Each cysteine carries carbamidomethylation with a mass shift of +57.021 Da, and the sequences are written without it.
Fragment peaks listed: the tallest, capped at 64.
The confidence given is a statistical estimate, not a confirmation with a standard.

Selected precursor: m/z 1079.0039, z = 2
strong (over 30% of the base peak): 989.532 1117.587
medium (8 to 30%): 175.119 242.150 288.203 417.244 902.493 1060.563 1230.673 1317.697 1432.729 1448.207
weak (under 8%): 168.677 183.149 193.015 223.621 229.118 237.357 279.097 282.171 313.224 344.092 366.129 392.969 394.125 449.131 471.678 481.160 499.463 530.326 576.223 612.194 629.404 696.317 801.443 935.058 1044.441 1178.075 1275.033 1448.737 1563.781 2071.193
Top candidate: IDYDSMDSLGASTGDVIEIR
Probability: 99%
Runners-up: none close
Modified residues: none; Elemental formula: C90H145N23O36S; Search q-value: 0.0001; Protein: AAA family ATPase, CDC48 subfamily protein (cdc48-6, A0A060HU21); Neutral mass: 2155.993 Da
Ion assignments: y1+ (175.119), b2+ (229.118), int. LGA (242.150), int. DY (279.097), y2+ (288.203), int. YDS (366.129), int. DYD (394.125), y3+ (417.244), int. DSMD (449.131), int. DYDS (481.160), y4+ (530.326), b5-H2O+ (576.223), y5+ (629.404), y7+ (801.443), y8+ (902.493), y9+ (989.532), y10+ (1060.563), y11+ (1117.587), y12+ (1230.673), y13+ (1317.697), y14+ (1432.729), y15+ (1563.781)

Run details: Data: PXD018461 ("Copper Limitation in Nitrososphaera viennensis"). Biological source: Nitrososphaera viennensis EN76. Sample conditions: strain: EN76; material: cells; treatment: copper limitation (TETA chelator); time: 13 days; extract: TRIzol protein extract. Protease: trypsin. What were the spectra measured on? Q Exactive Plus. Fragment m/z values are singly charged equivalents where a charge could be assigned, and as recorded otherwise.